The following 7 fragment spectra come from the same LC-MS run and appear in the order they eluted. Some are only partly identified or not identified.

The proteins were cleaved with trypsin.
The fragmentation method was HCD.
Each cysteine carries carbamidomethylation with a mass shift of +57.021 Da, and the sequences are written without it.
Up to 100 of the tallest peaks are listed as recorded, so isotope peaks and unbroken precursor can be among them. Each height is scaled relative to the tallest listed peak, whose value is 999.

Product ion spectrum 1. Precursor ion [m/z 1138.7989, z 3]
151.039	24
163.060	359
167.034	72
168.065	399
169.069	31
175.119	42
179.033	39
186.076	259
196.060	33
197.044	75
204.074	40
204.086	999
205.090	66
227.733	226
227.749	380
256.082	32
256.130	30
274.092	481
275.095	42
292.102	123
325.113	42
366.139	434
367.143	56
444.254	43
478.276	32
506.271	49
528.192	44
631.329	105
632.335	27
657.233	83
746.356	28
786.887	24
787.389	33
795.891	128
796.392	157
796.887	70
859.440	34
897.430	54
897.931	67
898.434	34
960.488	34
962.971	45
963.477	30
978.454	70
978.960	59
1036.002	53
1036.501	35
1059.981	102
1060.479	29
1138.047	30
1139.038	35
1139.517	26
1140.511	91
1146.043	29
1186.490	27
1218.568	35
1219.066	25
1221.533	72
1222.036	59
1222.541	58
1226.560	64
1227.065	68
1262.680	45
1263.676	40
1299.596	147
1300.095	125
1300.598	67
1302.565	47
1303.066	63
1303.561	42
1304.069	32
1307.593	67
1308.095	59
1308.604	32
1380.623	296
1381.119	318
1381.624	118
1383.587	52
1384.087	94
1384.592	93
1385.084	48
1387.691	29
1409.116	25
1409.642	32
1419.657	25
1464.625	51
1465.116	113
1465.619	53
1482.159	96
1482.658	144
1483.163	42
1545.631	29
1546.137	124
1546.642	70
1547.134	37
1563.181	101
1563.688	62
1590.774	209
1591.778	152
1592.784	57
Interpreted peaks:
oxonium HexNAc-2H2O: 168.065
oxonium HexNAc-2H2O 13C: 169.069
y1: 175.119
oxonium HexNAc-H2O: 186.076
oxonium HexNAc: 204.086
oxonium HexNAc 13C: 205.090
oxonium HexHexNAc: 366.139
oxonium HexHexNAc 13C: 367.143
oxonium Hex2HexNAc: 528.192
y5: 631.329
y5 13C: 632.335
y6: 746.356
Y1^2: 795.891
Y1^2 13C: 796.392
Y1^2 13C2: 796.887
y7: 859.440
Y2^2: 897.430
Y2^2 13C: 897.931
Y2^2 13C2: 898.434
y8: 960.488
Y3^2: 978.454
Y3^2 13C: 978.960
Y5^2: 1140.511
Y0: 1387.691
Y1: 1590.774
Y1 13C: 1591.778
Y1 13C2: 1592.784
Possible identities:
* EANLTLDGYVHR with an N-glycan of about 2027 Da, composition not settled (highly likely)

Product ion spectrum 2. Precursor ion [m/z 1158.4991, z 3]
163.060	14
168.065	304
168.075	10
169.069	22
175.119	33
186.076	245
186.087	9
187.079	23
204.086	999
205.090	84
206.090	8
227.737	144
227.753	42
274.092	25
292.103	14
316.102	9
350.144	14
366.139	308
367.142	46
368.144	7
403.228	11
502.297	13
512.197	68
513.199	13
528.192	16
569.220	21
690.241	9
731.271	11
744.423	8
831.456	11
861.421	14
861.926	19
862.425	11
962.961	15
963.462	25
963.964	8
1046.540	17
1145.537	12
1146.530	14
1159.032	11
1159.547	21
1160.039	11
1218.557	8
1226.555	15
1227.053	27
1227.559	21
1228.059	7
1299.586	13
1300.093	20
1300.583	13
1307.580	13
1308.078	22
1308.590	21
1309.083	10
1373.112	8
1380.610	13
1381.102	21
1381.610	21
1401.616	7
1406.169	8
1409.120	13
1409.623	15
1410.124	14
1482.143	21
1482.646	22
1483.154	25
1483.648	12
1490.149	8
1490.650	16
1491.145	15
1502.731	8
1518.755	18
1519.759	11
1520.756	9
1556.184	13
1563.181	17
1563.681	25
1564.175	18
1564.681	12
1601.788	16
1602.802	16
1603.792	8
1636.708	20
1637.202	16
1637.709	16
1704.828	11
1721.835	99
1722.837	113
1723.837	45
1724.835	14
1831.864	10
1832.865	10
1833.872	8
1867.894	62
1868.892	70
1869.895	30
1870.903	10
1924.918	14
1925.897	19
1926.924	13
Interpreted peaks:
oxonium HexNAc-2H2O: 168.065
oxonium HexNAc-2H2O 13C: 169.069
y1: 175.119
oxonium HexNAc-H2O: 186.076
oxonium HexNAc-H2O 13C: 187.079
oxonium HexNAc: 204.086
oxonium HexNAc 13C: 205.090
oxonium NeuAc-H2O: 274.092
oxonium NeuAc: 292.103
oxonium HexHexNAc: 366.139
oxonium HexHexNAc 13C: 367.142
oxonium HexHexNAc 13C2: 368.144
y3: 403.228
y4: 502.297
oxonium Hex2HexNAc: 528.192
y7: 831.456
Y1^2: 861.421
Y1^2 13C: 861.926
Y1^2 13C2: 862.425
Y2^2: 962.961
Y2^2 13C: 963.462
Y2^2 13C2: 963.964
y9: 1046.540
Y0: 1518.755
Y0 13C: 1519.759
Y0 13C2: 1520.756
Y1: 1721.835
Y1 13C: 1722.837
Y1 13C2: 1723.837
Y1 13C3: 1724.835
Y2: 1924.918
Possible identities:
* VQNMSQSIEVLDR, glycosylated (about 1955 Da of glycan, composition uncertain) (highly likely)

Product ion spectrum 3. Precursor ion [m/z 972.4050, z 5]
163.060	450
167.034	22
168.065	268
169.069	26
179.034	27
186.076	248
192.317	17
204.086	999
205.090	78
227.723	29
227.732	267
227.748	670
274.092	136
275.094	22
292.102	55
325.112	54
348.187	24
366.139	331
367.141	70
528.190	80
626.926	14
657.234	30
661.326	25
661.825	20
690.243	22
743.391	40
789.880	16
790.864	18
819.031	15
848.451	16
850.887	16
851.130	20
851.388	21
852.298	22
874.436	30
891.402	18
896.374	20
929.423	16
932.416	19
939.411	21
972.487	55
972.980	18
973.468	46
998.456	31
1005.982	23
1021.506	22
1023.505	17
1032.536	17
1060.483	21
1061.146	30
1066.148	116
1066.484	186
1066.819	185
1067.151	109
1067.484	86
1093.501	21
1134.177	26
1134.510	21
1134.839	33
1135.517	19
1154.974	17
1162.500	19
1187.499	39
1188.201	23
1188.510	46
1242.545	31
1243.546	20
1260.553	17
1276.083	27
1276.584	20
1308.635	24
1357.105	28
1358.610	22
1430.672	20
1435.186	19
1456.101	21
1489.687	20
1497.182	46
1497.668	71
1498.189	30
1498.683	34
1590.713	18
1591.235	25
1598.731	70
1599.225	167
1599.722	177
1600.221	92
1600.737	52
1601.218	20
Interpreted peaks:
oxonium HexNAc-2H2O: 168.065
oxonium HexNAc-2H2O 13C: 169.069
oxonium HexNAc-H2O: 186.076
oxonium HexNAc: 204.086
oxonium HexNAc 13C: 205.090
y3: 348.187
oxonium HexHexNAc: 366.139
oxonium HexHexNAc 13C: 367.141
oxonium Hex2HexNAc: 528.190
b12^2: 661.326
b12^2 13C: 661.825
b7: 743.391
b14^2: 789.880
b8: 874.436
Y0^3: 998.456
b9: 1021.506
y19^2: 1060.483
Y1^3: 1066.148
Y1^3 13C: 1066.484
Y1^3 13C2: 1066.819
Y1^3 13C3: 1067.151
b25-NH3^2: 1358.610
Y0^2: 1497.182
Y1^2: 1598.731
Y1^2 13C: 1599.225
Y1^2 13C2: 1599.722
Y1^2 13C3: 1600.221
Possible identities:
* KIDGDTIMFSNVQESSSAVYQCNASNK, glycosylated (about 1865 Da of glycan, composition uncertain) (highly likely)

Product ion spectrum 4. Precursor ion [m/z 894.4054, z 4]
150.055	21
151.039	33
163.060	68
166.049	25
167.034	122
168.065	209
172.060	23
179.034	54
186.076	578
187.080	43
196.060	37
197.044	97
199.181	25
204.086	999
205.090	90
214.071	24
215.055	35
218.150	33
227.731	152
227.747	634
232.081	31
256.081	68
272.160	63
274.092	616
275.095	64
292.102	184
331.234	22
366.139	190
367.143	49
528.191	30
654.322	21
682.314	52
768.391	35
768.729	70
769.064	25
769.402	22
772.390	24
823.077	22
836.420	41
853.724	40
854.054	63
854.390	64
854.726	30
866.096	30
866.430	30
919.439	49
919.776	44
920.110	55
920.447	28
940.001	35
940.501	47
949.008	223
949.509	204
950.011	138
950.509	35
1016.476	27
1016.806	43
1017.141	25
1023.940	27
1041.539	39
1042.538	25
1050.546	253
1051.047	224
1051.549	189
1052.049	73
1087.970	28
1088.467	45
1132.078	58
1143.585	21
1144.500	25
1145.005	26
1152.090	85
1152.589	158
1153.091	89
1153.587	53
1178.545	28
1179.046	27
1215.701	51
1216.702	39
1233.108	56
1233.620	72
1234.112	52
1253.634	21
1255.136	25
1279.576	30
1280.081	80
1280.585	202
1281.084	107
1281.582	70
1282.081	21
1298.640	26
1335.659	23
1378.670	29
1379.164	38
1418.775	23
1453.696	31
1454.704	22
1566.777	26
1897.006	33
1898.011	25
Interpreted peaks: no ion series assigned
Possible identities: not identified

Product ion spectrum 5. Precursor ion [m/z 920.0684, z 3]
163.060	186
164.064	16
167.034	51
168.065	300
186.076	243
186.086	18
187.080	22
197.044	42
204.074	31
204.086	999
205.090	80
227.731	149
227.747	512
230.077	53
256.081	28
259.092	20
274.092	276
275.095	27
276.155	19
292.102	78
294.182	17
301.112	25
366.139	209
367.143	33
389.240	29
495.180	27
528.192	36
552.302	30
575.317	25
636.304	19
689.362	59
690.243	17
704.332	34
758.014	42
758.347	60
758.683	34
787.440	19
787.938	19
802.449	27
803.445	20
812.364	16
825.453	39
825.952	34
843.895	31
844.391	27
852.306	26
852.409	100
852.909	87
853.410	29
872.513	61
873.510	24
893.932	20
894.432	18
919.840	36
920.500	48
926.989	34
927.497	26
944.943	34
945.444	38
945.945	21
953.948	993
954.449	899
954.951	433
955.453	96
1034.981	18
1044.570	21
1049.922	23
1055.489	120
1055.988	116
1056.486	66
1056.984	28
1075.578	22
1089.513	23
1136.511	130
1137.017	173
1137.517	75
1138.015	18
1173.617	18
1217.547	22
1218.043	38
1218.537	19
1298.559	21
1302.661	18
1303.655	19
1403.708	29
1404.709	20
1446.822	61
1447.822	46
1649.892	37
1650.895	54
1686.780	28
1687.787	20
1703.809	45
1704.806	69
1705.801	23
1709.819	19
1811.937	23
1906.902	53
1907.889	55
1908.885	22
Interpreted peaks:
oxonium HexNAc-2H2O: 168.065
oxonium HexNAc-H2O: 186.076
int(NA): 186.086
oxonium HexNAc-H2O 13C: 187.080
oxonium HexNAc: 204.086
oxonium HexNAc 13C: 205.090
b2: 230.077
int(EE): 259.092
y2: 276.155
b3: 301.112
oxonium HexHexNAc: 366.139
oxonium HexHexNAc 13C: 367.143
y3: 389.240
oxonium Hex2HexNAc: 528.192
y4: 552.302
Y1^3: 636.304
y5: 689.362
Y3^3: 758.014
Y3^3 13C: 758.347
Y3^3 13C2: 758.683
y6: 802.449
y6 13C: 803.445
Y0^2: 852.409
Y0^2 13C: 852.909
Y0^2 13C2: 853.410
Y1^2: 953.948
Y1^2 13C: 954.449
Y1^2 13C2: 954.951
Y1^2 13C3: 955.453
y8: 1044.570
Y2^2: 1055.489
Y2^2 13C: 1055.988
Y2^2 13C2: 1056.486
Y2^2 13C3: 1056.984
Y3^2: 1136.511
Y3^2 13C: 1137.017
Y3^2 13C2: 1137.517
Y3^2 13C3: 1138.015
y9: 1173.617
Y4^2: 1217.547
Y4^2 13C: 1218.043
Y4^2 13C2: 1218.537
b11-NH3: 1298.559
y10: 1302.661
y10 13C: 1303.655
y11: 1403.708
y11 13C: 1404.709
Y0: 1703.809
Y0 13C: 1704.806
Y0 13C2: 1705.801
Y1: 1906.902
Possible identities:
* DNATEEEILHYLEK, glycosylated (about 1054 Da of glycan, composition uncertain) (highly likely)

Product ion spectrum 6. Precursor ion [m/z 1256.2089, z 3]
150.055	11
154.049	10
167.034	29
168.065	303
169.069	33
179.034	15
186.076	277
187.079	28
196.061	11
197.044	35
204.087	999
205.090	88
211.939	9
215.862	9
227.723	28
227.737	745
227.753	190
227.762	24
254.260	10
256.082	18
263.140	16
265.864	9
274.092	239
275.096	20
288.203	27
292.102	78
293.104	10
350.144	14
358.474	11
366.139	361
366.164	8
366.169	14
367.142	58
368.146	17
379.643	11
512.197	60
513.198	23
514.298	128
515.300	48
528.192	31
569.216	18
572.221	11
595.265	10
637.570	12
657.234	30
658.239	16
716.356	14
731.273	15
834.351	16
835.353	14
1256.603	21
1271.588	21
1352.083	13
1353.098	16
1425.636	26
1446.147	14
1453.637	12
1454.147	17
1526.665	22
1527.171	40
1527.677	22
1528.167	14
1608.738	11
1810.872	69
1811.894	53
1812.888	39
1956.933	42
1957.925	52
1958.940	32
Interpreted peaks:
oxonium HexNAc-2H2O: 168.065
oxonium HexNAc-2H2O 13C: 169.069
oxonium HexNAc-H2O: 186.076
oxonium HexNAc-H2O 13C: 187.079
oxonium HexNAc: 204.087
oxonium HexNAc 13C: 205.090
y2: 288.203
oxonium HexHexNAc: 366.139
oxonium HexHexNAc 13C: 367.142
oxonium HexHexNAc 13C2: 368.146
oxonium HexHexNAcFuc: 512.197
oxonium HexHexNAcFuc 13C: 513.198
y4: 514.298
y4 13C: 515.300
oxonium Hex2HexNAc: 528.192
y6: 716.356
Y1: 1810.872
Y1+Fuc: 1956.933
Y1+Fuc 13C: 1957.925
Y1+Fuc 13C2: 1958.940
Possible identities:
* EQLFFNLSDPELR carrying about 2159 Da of N-glycan of unsettled composition (highly likely)

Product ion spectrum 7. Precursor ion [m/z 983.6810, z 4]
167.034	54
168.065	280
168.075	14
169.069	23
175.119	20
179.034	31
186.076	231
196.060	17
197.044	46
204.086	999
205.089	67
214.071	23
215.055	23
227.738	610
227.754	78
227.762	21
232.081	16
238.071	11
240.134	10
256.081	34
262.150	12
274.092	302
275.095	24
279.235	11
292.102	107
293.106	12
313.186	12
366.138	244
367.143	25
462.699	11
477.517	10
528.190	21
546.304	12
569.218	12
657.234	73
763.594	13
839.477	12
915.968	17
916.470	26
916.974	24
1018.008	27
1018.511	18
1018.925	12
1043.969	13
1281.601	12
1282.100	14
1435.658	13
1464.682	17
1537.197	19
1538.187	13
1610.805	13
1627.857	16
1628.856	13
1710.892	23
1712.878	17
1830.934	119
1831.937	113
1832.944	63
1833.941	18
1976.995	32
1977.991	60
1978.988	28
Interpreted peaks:
oxonium HexNAc-2H2O: 168.065
oxonium HexNAc-2H2O 13C: 169.069
y1: 175.119
oxonium HexNAc-H2O: 186.076
oxonium HexNAc: 204.086
oxonium HexNAc 13C: 205.089
y2: 262.150
oxonium NeuAc-H2O: 274.092
oxonium NeuAc-H2O 13C: 275.095
oxonium NeuAc: 292.102
oxonium NeuAc 13C: 293.106
b3: 313.186
oxonium HexHexNAc: 366.138
oxonium HexHexNAc 13C: 367.143
oxonium Hex2HexNAc: 528.190
y5: 546.304
oxonium HexHexNAcNeuAc: 657.234
b7: 839.477
Y1^2: 915.968
Y1^2 13C: 916.470
Y1^2 13C2: 916.974
Y0: 1627.857
Y0 13C: 1628.856
Y1: 1830.934
Y1 13C: 1831.937
Y1 13C2: 1832.944
Y1 13C3: 1833.941
Y1+Fuc: 1976.995
Y1+Fuc 13C: 1977.991
Y1+Fuc 13C2: 1978.988
Possible identities:
* ALQLNWLENGN(HexNAc6Hex4Fuc1NeuAc1)LSR (highly likely)
Formula: C160H259N29O84
Monoisotopic mass: 3930.6887 Da
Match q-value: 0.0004